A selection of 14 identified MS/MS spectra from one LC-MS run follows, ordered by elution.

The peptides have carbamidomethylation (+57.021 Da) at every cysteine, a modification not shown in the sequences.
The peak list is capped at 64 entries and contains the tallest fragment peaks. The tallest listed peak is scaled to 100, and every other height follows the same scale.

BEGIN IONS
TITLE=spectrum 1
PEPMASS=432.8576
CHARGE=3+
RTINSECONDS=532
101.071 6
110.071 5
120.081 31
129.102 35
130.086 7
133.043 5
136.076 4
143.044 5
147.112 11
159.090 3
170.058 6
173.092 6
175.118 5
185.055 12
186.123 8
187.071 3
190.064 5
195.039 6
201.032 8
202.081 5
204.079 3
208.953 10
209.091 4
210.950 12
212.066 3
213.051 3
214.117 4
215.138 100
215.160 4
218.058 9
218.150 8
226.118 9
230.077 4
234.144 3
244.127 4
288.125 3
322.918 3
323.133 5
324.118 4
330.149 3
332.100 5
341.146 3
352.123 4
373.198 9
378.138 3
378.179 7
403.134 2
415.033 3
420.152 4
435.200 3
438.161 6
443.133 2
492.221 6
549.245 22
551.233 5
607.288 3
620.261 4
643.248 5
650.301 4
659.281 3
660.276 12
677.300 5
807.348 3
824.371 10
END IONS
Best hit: DNDKFQGNCAK [0.99]
Error: -4.2 ppm
Explained intensity: 39%
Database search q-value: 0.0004
Protein: Fibrinogen gamma chain (fgg, A0A1S3RF10)
Location: 337-347
Species: Salmo salar
Residues the ladder does not order: D1-N2, D3-K4
Annotation:
101.071  immonium Q
120.081  immonium F
129.102  y1-H2O
130.086  y1-NH3
133.043  immonium C(cam)
147.112  y1
202.081  a2
212.066  b2-H2O
213.051  b2-NH3
218.150  y2
230.077  b2
332.100  int GNC
378.179  y3
403.134  int GNCA
492.221  y4
549.245  y5
620.261  b5
660.276  y6-NH3
677.300  y6
807.348  y7-NH3
824.371  y7

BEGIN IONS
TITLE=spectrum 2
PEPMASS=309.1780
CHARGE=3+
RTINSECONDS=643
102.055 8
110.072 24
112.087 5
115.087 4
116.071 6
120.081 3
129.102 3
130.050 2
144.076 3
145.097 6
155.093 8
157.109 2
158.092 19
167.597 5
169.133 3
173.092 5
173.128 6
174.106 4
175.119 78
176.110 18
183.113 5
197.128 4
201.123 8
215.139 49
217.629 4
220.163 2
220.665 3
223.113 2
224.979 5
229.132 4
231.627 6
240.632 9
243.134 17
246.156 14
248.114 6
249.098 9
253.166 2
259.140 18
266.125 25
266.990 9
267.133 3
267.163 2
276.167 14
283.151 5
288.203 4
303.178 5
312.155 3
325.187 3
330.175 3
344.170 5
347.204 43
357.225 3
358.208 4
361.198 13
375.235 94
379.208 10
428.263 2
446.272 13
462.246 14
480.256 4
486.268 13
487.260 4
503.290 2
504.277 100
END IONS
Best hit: HQITVTAR [0.99]
Error: -2.1 ppm
Explained intensity: 41%
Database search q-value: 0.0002
Protein: Complement C3 (LOC106569365, A0A1S3LZ12)
Location: 898-905
Species: Salmo salar
Residues the ladder does not order: H1-Q2
Annotation:
110.072  immonium H
112.087  immonium R-NH3
157.109  y1-H2O
158.092  y1-NH3
174.106  y3++
175.119  y1
183.113  y5+++
229.132  y2-NH3
231.627  b4-H2O++
240.632  b4++
246.156  y2
248.114  b2-H2O
249.098  b2-NH3
266.125  b2
303.178  precursor-H2O+++
330.175  y3-NH3
347.204  y3
361.198  b3-H2O
379.208  b3
428.263  y4-H2O
446.272  y4
462.246  b4-H2O
480.256  b4

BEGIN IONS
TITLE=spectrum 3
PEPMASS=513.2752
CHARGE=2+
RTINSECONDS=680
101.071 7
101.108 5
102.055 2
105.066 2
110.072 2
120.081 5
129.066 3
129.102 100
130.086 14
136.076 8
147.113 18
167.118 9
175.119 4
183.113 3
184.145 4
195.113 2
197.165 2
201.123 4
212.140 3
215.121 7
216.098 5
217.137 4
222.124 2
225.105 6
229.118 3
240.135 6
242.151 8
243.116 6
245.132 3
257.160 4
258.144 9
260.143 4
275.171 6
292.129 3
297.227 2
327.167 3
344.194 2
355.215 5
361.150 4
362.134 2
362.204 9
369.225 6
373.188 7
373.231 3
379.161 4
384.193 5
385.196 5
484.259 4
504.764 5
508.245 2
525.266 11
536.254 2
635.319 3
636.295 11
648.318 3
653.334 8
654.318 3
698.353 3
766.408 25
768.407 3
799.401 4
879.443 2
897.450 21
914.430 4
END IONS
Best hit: KMIQYSQK [0.99]
Error: -1.7 ppm
Explained intensity: 76%
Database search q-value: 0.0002
Protein: Albumin 2-like (LOC106570911, A0A1S3M7K5)
Location: 233-240
Species: Salmo salar
Residues the ladder does not order: none
Annotation:
101.071  immonium Q
101.108  a1
129.102  y1-H2O
130.086  y1-NH3
136.076  immonium Y
147.113  y1
216.098  int SQ
217.137  int MI-CO
242.151  int IQ
243.116  b2-NH3
245.132  int MI
257.160  y2-H2O
258.144  y2-NH3
260.143  b2
275.171  y2
292.129  int QY
327.167  y5++
344.194  y3-H2O
355.215  b3-H2O
361.150  int QYS-H2O
362.204  y3
373.188  int MIQ
373.231  b3
379.161  int QYS
484.259  b4-NH3
504.764  precursor-NH3++
508.245  y4-NH3
525.266  y4
536.254  int MIQY
635.319  y5-H2O
636.295  y5-NH3
653.334  y5
766.408  y6
879.443  b7
897.450  y7

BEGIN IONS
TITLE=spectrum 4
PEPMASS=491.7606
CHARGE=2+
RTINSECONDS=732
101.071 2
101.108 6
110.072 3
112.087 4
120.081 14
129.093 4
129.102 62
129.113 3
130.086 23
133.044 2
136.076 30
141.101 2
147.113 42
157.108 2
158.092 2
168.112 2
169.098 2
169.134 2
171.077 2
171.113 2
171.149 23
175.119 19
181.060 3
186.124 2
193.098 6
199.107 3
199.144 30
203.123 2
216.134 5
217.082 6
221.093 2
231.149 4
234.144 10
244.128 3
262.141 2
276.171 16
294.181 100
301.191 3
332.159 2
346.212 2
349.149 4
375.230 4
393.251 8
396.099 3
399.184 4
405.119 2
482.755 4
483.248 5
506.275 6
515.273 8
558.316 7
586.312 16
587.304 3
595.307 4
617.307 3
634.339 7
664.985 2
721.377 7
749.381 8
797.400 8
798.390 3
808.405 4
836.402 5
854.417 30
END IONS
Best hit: KGYQMVTR [0.99]
Error: +0.1 ppm
Explained intensity: 28%
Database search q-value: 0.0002
Protein: Complement factor H (LOC106595673, A0ABM3CBC1)
Location: 118-125
Species: Salmo salar
Residues the ladder does not order: none
Annotation:
101.071  immonium Q
101.108  a1
112.087  immonium R-NH3
129.113  immonium R
136.076  immonium Y
157.108  y1-H2O
158.092  y1-NH3
168.112  b2-H2O
169.098  b2-NH3
175.119  y1
186.124  b2
276.171  y2
332.159  b3-NH3
375.230  y3
482.755  precursor-H2O++
483.248  precursor-NH3++
506.275  y4
617.307  y5-NH3
634.339  y5
797.400  y6
808.405  b7
836.402  y7-H2O
854.417  y7

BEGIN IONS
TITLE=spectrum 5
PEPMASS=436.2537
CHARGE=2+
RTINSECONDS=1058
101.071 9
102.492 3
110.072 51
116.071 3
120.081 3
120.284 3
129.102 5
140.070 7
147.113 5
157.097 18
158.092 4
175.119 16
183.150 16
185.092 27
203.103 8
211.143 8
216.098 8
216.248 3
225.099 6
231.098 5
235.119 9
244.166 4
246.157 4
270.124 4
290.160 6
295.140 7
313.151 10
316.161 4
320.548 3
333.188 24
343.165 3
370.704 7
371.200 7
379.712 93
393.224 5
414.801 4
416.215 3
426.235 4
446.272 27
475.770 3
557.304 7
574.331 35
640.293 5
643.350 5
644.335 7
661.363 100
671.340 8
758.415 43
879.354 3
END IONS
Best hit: IPSQLSAR [0.99]
Error: +0.6 ppm
Explained intensity: 75%
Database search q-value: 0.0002
Residues the ladder does not order: none
Annotation:
101.071  immonium Q
157.097  int PS-CO
158.092  y1-NH3
175.119  y1
183.150  a2
185.092  int PS
211.143  b2
216.098  int SQ
246.157  y2
295.140  int PSQ-H2O
313.151  int PSQ
316.161  y3-NH3
333.188  y3
370.704  y7-H2O++
371.200  y7-NH3++
379.712  y7++
416.215  int SQLS
426.235  b4
446.272  y4
557.304  y5-NH3
574.331  y5
643.350  y6-H2O
644.335  y6-NH3
661.363  y6
758.415  y7

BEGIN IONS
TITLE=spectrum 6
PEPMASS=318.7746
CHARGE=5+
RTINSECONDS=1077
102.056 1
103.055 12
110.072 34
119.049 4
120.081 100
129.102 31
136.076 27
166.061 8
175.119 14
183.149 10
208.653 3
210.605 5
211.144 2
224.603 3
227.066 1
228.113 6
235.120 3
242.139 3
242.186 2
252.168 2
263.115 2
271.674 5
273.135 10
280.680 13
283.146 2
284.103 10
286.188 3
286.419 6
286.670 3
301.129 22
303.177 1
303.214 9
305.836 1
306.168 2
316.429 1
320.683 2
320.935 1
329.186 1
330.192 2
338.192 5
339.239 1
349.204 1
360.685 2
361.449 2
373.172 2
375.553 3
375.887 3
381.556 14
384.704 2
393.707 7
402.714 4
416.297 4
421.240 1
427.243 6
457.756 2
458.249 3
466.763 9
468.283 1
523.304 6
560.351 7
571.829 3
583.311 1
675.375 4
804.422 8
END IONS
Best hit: FYHPLKEDGSLKR [0.99]
Error: +0.3 ppm
Explained intensity: 76%
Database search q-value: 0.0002
Protein: LOW QUALITY PROTEIN: complement C3 (LOC106586139, A0A1S3PMF1)
Location: 1478-1490
Species: Salmo salar
Residues the ladder does not order: F1-Y2
Annotation:
102.056  immonium E
110.072  immonium H
120.081  immonium F
136.076  immonium Y
175.119  y1
183.149  int PL-CO
208.653  y3++
211.144  int PL
224.603  b3++
235.120  int HP
242.186  int LK
252.168  y4++
271.674  y5-H2O++
273.135  int YH-CO
280.680  y5++
283.146  a2
286.188  y2-NH3
301.129  int YH
303.214  y2
329.186  y6-H2O++
338.192  y6++
339.239  int PLK
349.204  y9+++
373.172  int KED
381.556  y10+++
393.707  y7-H2O++
402.714  y7++
416.297  y3
427.243  y11+++
457.756  y8-H2O++
458.249  y8-NH3++
466.763  y8++
468.283  int PLKE
523.304  y9++
560.351  y5
571.829  y10++
583.311  int PLKED
675.375  y6
804.422  y7

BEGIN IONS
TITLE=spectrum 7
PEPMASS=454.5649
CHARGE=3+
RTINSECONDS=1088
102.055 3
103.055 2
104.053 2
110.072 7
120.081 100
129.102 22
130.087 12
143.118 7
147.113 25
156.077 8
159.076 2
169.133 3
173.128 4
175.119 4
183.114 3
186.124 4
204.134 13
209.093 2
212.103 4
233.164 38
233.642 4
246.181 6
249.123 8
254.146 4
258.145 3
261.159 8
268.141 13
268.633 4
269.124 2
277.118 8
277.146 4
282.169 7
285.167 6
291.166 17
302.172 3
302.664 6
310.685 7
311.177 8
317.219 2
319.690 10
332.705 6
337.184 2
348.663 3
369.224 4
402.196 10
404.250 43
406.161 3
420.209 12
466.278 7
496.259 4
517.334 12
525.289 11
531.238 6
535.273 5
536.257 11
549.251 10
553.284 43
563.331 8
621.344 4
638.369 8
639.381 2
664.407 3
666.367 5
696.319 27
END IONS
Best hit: QRPNGIFEESGK [0.99]
Error: -0.5 ppm
Explained intensity: 68%
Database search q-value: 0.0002
Protein: LOW QUALITY PROTEIN: complement C3 (LOC106586139, A0A1S3PMF1)
Location: 1098-1109
Species: Salmo salar
Residues the ladder does not order: Q1-R2, P3-N4
Annotation:
102.055  immonium E
120.081  immonium F
129.102  y1-H2O
130.087  y1-NH3
147.113  y1
186.124  y2-H2O
204.134  y2
212.103  int PN
233.164  int IF-CO
249.123  int FE-CO
261.159  int IF
268.141  b2-NH3
268.633  b5-NH3++
269.124  int PNG
277.118  int FE
277.146  b5++
285.167  b2
291.166  y3
348.663  y6++
402.196  y4-H2O
406.161  int FEE
420.209  y4
496.259  b4
525.289  a5
531.238  y5-H2O
535.273  b5-H2O
549.251  y5
553.284  b5
638.369  a6
666.367  b6
696.319  y6

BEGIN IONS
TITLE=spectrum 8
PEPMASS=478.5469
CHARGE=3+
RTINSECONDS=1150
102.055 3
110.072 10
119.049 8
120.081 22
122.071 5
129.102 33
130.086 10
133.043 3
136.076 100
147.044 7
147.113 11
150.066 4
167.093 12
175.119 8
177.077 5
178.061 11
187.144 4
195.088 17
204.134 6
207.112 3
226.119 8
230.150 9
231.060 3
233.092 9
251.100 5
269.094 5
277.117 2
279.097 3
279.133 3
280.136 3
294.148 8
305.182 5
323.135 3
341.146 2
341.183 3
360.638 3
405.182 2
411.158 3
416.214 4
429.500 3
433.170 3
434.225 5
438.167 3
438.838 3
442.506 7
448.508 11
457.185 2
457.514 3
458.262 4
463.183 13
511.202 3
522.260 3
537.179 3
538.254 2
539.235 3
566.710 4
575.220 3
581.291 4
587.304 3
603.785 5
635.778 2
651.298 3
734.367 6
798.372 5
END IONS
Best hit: YDDNKFEVEM[Oxidation]K [0.99]
Error: +0.6 ppm
Explained intensity: 51%
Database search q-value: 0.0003
Protein: Apolipoprotein B-100 (apoba, A0A1S3SQ44)
Location: 1150-1160
Species: Salmo salar
Residues the ladder does not order: D3-K5, V8-E9
Annotation:
102.055  immonium E
120.081  immonium F
129.102  y1-H2O
130.086  y1-NH3
136.076  immonium Y
147.113  y1
230.150  y2-CH4SO
251.100  a2
279.097  b2
294.148  y2
405.182  y3-H2O
458.262  y4-CH4SO
522.260  y4
587.304  y5-CH4SO
603.785  y10-CH4SO++
635.778  y10++
651.298  y5
734.367  y6-CH4SO
798.372  y6

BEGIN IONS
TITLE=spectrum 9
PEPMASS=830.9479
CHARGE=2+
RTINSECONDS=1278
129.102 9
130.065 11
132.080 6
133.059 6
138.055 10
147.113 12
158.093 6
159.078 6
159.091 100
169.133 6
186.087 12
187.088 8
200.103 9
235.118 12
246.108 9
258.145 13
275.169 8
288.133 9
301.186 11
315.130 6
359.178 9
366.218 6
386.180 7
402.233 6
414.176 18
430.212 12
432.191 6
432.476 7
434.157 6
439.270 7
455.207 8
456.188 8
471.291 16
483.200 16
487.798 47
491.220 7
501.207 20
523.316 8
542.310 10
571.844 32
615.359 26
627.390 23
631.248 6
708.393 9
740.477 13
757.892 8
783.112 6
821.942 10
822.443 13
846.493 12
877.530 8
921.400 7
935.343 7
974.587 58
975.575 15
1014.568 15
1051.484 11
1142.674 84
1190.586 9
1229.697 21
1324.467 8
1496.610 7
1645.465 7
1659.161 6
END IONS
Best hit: SGTWSPAPHIRPVQK [0.99]
Error: -2.0 ppm
Explained intensity: 67%
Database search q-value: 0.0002
Protein: C3/C5 convertase (LOC106602980, A0A1S3RH23)
Location: 75-89
Species: Salmo salar
Residues the ladder does not order: S1-T3, P12-V13
Annotation:
129.102  y1-H2O
147.113  y1
159.091  immonium W
235.118  int PH
246.108  b3
258.145  y2-NH3
275.169  y2
288.133  int TW
414.176  b4-H2O
432.191  b4
439.270  y7++
471.291  y4
487.798  y8++
501.207  b5-H2O
523.316  y9++
571.844  y10++
615.359  y11++
627.390  y5
708.393  y12++
740.477  y6
757.892  b14++
821.942  precursor-H2O++
822.443  precursor-NH3++
877.530  y7
974.587  y8
1142.674  y10
1190.586  b11
1229.697  y11

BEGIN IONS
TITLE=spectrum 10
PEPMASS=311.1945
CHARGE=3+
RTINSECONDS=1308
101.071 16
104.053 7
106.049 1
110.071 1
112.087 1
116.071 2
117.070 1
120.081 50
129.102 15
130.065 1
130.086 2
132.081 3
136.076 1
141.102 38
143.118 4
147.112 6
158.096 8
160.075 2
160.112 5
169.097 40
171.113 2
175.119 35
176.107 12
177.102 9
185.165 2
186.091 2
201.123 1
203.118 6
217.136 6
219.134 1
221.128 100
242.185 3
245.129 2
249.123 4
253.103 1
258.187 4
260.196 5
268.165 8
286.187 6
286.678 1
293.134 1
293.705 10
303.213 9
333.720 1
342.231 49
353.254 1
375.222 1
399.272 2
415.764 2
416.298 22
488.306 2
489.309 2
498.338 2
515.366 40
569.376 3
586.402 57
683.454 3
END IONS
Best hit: TFPAVIKR [0.99]
Error: -3.7 ppm
Explained intensity: 80%
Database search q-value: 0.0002
Protein: Complement component C7 (CO7, B5X0R1)
Location: 409-416
Species: Salmo salar
Residues the ladder does not order: none
Annotation:
112.087  immonium R-NH3
120.081  immonium F
141.102  int PA-CO
143.118  int AV-CO
169.097  int PA
171.113  int AV
175.119  y1
221.128  a2
242.185  int IK
245.129  int FP
249.123  b2
258.187  y4++
268.165  int PAV
286.187  y2-NH3
293.705  y5++
303.213  y2
333.720  y6-NH3++
342.231  y6++
399.272  y3-NH3
415.764  y7++
416.298  y3
498.338  y4-NH3
515.366  y4
569.376  y5-NH3
586.402  y5
683.454  y6

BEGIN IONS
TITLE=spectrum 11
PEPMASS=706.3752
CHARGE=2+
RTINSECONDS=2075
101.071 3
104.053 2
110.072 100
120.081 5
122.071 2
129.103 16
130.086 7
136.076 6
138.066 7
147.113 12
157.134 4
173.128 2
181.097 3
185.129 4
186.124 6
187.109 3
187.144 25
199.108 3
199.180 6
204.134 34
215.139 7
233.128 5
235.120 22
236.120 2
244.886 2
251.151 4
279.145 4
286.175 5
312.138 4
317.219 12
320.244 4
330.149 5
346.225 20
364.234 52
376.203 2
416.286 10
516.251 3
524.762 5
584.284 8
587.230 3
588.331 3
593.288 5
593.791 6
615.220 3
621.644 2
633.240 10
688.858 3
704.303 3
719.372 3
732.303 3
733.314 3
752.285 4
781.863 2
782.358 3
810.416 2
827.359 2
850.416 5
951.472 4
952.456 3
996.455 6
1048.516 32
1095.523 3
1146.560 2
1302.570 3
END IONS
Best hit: LLHPTMMGDVLGK [0.99]
Error: -0.3 ppm
Explained intensity: 76%
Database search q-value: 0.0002
Protein: Complement C3 isoform X1 (LOC106564830, A0A1S3L7F1)
Location: 1114-1126
Species: Salmo salar
Residues the ladder does not order: G8-D9
Annotation:
104.053  immonium M
110.072  immonium H
129.103  y1-H2O
130.086  y1-NH3
147.113  y1
181.097  int PT-H2O
186.124  y2-H2O
187.109  y2-NH3
199.108  int PT
199.180  a2
204.134  y2
235.120  int HP
251.151  int LH
312.138  int PTM-H2O
317.219  y3
330.149  int PTM
346.225  b3-H2O
364.234  b3
416.286  y4
516.251  y10-NH3++
524.762  y10++
584.284  y11-H2O++
588.331  y6
593.288  y11++
593.791  y11++ 13C
633.240  int PTMMGD
719.372  y7
850.416  y8
951.472  y9
996.455  b9
1048.516  y10
1095.523  b10

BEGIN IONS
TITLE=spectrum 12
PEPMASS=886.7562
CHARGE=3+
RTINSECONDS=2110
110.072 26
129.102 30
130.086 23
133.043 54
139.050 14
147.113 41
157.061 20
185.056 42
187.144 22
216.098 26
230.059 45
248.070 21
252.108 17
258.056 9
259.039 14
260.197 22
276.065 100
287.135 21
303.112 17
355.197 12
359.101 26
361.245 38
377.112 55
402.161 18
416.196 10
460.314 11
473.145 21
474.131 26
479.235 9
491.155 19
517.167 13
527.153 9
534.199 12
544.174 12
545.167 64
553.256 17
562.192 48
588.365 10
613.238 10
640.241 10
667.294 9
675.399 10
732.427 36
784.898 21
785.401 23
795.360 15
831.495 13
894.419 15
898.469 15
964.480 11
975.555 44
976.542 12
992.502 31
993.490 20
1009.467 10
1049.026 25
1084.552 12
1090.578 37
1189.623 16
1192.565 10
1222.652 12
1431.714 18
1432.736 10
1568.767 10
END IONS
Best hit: CDTNALGMNIHNQVDGSVGSGAVTIK [0.99]
Error: -2.6 ppm
Explained intensity: 74%
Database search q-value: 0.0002
Protein: Apolipoprotein B-100 isoform X1 (apobb.1, A0A1S3M8X5)
Location: 1537-1562
Species: Salmo salar
Residues the ladder does not order: C1-D2, G7-M8, N9-I10, H11-Q13, G16-S17, G21-A22
Annotation:
110.072  immonium H
129.102  y1-H2O
130.086  y1-NH3
133.043  a1
147.113  y1
216.098  int TN
248.070  a2
252.108  int HN
258.056  b2-H2O
260.197  y2
276.065  b2
287.135  int TNA
303.112  int GMN
359.101  b3-H2O
361.245  y3
377.112  b3
402.161  int DTNA
416.196  int LGMN
460.314  y4
473.145  b4-H2O
474.131  b4-NH3
479.235  int NIHN
491.155  b4
534.199  a5
544.174  b5-H2O
545.167  b5-NH3
562.192  b5
588.365  y6
675.399  y7
732.427  y8
784.898  y16++
785.401  y16++ 13C
831.495  y9
898.469  y18++
975.555  y11
992.502  y20++
1049.026  y21++
1084.552  y22++
1090.578  y12
1189.623  y13

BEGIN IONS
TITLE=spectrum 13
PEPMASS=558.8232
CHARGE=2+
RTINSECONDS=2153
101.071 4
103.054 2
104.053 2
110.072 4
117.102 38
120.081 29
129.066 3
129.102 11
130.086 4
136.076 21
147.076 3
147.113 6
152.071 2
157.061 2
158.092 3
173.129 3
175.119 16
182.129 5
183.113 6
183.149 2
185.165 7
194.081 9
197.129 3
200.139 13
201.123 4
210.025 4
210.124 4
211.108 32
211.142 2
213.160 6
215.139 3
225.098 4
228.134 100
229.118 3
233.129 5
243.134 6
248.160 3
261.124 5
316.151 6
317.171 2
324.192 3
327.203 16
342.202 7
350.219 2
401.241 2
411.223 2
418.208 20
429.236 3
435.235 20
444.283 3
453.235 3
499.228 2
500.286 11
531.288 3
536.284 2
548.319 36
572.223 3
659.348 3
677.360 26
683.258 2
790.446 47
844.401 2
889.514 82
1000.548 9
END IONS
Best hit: VQVLELPYR [0.99]
Error: -1.8 ppm
Explained intensity: 74%
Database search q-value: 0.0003
Protein: Antithrombin-III (antithrombin, Q9PTA8)
Location: 287-295
Species: Salmo salar
Residues the ladder does not order: V1-Q2, P7-Y8
Annotation:
101.071  immonium Q
136.076  immonium Y
158.092  y1-NH3
175.119  y1
185.165  int VL-CO
200.139  a2
210.124  b2-H2O
211.108  b2-NH3
213.160  int VL
215.139  int LE-CO
228.134  b2
233.129  int PY-CO
243.134  int LE
261.124  int PY
324.192  int VLE-H2O
327.203  b3
342.202  int VLE
418.208  y3-NH3
435.235  y3
500.286  y8-H2O++
531.288  y4-NH3
548.319  y4
659.348  y5-H2O
677.360  y5
790.446  y6
889.514  y7
1000.548  y8-NH3

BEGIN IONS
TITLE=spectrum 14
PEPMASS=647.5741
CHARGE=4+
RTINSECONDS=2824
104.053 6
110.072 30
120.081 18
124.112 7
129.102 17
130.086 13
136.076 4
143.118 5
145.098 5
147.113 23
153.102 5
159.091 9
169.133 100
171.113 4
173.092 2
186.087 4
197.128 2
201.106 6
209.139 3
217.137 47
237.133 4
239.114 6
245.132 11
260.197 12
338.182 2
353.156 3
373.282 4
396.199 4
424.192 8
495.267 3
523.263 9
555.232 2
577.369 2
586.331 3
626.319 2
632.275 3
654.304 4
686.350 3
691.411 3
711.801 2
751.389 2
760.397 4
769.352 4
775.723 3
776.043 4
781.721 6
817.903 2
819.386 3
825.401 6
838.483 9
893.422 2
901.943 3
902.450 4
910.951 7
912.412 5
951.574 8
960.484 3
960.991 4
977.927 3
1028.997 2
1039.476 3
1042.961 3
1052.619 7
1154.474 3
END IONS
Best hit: LMANTHVWDSENHTIFNGFLLK [0.99]
Error: -0.6 ppm
Explained intensity: 59%
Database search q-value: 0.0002
Residues the ladder does not order: A3-T5, S10-H13, G18-F19
Annotation:
104.053  immonium M
110.072  immonium H
120.081  immonium F
129.102  y1-H2O
130.086  y1-NH3
147.113  y1
159.091  immonium W
186.087  int AN
209.139  int HV-CO
217.137  a2
237.133  int HV
239.114  int TH
245.132  b2
260.197  y2
338.182  int THV
353.156  int NTH
373.282  y3
424.192  int ANTH
577.369  y5
586.331  y10-H2O++
686.350  y17+++
691.411  y6
751.389  y13-H2O++
760.397  y13++
781.721  y20+++
817.903  y14++
825.401  y21+++
838.483  y7
901.943  y15-H2O++
902.450  y15-H2O++ 13C
910.951  y15++
951.574  y8
960.484  y16++
960.991  y16++ 13C
1052.619  y9

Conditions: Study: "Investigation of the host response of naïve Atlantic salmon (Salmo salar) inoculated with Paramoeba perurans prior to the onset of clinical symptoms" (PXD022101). Organism(s): Salmo salar. Conditions of this sample: material: blood serum. Proteins were proteolysed with trypsin. The mass spectrometer used was Q Exactive, with HCD as the fragmentation method.